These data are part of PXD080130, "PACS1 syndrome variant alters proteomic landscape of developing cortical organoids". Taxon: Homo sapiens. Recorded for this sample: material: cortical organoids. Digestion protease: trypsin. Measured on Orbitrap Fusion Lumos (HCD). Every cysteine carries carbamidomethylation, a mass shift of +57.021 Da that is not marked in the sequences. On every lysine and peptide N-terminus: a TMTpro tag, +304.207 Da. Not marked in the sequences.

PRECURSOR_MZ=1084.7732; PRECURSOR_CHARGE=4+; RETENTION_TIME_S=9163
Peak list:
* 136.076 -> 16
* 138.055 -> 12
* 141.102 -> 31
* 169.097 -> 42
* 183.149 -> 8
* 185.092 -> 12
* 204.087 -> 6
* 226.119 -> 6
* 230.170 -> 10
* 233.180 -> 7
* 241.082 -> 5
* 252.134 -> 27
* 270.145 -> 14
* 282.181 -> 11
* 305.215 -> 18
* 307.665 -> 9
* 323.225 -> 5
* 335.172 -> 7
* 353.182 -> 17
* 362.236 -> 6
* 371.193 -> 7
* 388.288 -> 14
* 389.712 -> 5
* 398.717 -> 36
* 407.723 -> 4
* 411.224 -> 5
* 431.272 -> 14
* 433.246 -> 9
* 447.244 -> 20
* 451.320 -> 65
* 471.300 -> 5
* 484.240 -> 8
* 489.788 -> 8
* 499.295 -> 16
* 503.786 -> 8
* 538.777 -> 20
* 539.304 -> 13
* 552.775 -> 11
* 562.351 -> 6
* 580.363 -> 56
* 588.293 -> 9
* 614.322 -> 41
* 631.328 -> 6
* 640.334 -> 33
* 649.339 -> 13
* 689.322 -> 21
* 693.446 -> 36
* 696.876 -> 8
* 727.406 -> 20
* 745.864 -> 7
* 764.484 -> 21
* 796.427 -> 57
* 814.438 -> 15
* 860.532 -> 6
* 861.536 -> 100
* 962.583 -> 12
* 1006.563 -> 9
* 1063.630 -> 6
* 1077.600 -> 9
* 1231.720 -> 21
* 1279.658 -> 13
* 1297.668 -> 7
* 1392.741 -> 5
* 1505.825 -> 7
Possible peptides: {"GHDLS[Phospho]PLASDILTNTSGSM[Oxidation]DEGDDYLPATTPALEK": "99%"}
Mods: phosphorylation on S5 and oxidation on M19
Monoisotopic mass: 4335.0639 Da
Precursor error: -0.0 ppm
Source protein: Microtubule-associated protein 2 (MAP2, P11137)
Residues: 721-755
Taxon: Homo sapiens
Stretches of unproven order: S5-L7, S9-D10, L12-L26, P27-A28
Assigned peaks: 136.076 imm. Y, 141.102 PA-CO internal, 169.097 PA internal, 252.134 PAT-H2O internal, 270.145 PAT internal, 282.181 PLA internal, 305.215 whole tag, 307.665 b3^2+, 362.236 b1, 371.193 PATT internal, 398.717 b5-H3PO4^2+, 411.224 PALE internal, 431.272 y5^2+, 447.244 b6-H3PO4^2+, 451.320 y1, 471.300 a2, 484.240 PLASD internal, 499.295 b2, 503.786 b7-H3PO4^2+, 539.304 b8-H3PO4^2+, 552.775 b7^2+, 562.351 y2-H2O, 580.363 y2, 588.293 b8^2+, 614.322 b3, 640.334 b10-H3PO4^2+, 689.322 b10^2+, 693.446 y3, 696.876 b11-H3PO4^2+, 727.406 b4, 745.864 b11^2+, 764.484 y4, 796.427 b5-H3PO4, 861.536 y5, 962.583 y6, 1006.563 b7-H3PO4, 1063.630 y7, 1077.600 b8-H3PO4, 1231.720 y9, 1279.658 b10-H3PO4, 1392.741 b11-H3PO4, 1505.825 b12-H3PO4